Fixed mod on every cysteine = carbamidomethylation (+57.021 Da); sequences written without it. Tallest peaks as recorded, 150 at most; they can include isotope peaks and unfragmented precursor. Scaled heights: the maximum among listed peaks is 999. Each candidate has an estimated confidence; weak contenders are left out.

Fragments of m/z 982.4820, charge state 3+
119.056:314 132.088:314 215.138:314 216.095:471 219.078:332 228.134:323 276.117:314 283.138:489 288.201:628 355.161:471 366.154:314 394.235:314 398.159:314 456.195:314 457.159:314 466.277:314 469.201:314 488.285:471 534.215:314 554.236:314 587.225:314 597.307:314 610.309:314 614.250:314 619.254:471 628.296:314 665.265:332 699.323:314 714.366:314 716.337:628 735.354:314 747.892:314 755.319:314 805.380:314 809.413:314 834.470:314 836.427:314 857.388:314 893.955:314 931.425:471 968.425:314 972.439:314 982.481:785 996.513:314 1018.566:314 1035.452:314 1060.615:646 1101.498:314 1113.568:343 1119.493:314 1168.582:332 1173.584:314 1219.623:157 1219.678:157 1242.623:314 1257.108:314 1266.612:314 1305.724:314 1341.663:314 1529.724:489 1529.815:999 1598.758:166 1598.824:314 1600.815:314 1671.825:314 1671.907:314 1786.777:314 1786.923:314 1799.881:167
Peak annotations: 216.095: b2+ | 288.201: y2+ | 355.161: int PQE | 488.285: y4+ | 619.254: b6+ | 836.427: y15++ | 893.955: y16++ | 931.425: b9+ | 982.481: precursor+++ | 1060.615: y9+ | 1219.623: y22-NH3++ | 1529.815: y13+ | 1600.815: y14+ | 1786.923: y16+
Putative peptide: SQMSGQVNVEVDAAPQEDLSKIMAEIR (good, 90%)
Monoisotopic mass: 2944.4270 Da; Precursor error: -1.0 ppm; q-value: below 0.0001; Order not shown by the fragments: S1-Q2, M3-Q6, V7-V9, E10-V11, P15-D18, L19-M23, A24-E25, I26-R27

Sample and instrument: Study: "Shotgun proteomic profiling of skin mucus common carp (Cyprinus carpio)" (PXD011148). The sample material stems from Cyprinus carpio. Recorded for this sample: material: skin mucus; treatment: non-exposed control; group: non-exposed control. Proteolytic enzyme: trypsin. Analysis was carried out on TripleTOF 5600.